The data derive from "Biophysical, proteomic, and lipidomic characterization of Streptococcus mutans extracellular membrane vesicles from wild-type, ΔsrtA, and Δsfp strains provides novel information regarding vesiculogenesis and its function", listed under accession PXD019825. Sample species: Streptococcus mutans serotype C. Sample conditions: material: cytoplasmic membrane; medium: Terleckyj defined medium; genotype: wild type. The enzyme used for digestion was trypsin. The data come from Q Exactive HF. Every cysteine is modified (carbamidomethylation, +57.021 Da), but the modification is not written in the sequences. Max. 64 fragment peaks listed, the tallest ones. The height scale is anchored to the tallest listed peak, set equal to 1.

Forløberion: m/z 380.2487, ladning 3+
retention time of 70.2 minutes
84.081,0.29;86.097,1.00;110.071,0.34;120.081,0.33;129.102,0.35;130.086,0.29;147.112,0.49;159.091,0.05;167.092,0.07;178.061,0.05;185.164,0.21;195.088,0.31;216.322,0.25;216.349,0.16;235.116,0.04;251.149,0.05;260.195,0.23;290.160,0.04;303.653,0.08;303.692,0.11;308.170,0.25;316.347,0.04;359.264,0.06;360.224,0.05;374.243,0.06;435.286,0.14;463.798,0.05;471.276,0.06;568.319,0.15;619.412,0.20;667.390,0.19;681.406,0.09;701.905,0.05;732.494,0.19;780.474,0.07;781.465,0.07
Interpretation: VLGHLFLVIK [secure]
Modified residues: none | Calculated monoisotopic mass: 1137.7274 Da | Error: -2.7 ppm | Explained intensity: 81% | Cleavages seen: 8 of 9 | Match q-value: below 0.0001
Peaks accounted for:
84.081,0.29 = imm. K-NH3;86.097,1.00 = imm. L/I;110.071,0.34 = imm. H;120.081,0.33 = imm. F;129.102,0.35 = y1-H2O;130.086,0.29 = y1-NH3;147.112,0.49 = y1;159.091,0.05 = unknown;167.092,0.07 = internal GH-CO;178.061,0.05 = unknown;185.164,0.21 = a2;195.088,0.31 = internal GH;216.322,0.25 = unknown;216.349,0.16 = unknown;235.116,0.04 = unknown;251.149,0.05 = internal HL;260.195,0.23 = y2;290.160,0.04 = unknown;303.653,0.08 = unknown;303.692,0.11 = unknown;308.170,0.25 = internal LGH;316.347,0.04 = unknown;359.264,0.06 = y3;360.224,0.05 = internal FLV;374.243,0.06 = precursor-H2O 3+;435.286,0.14 = y7 2+;463.798,0.05 = y8 2+;471.276,0.06 = unknown;568.319,0.15 = unknown;619.412,0.20 = y5;667.390,0.19 = b6;681.406,0.09 = unknown;701.905,0.05 = unknown;732.494,0.19 = y6;780.474,0.07 = b7;781.465,0.07 = unknown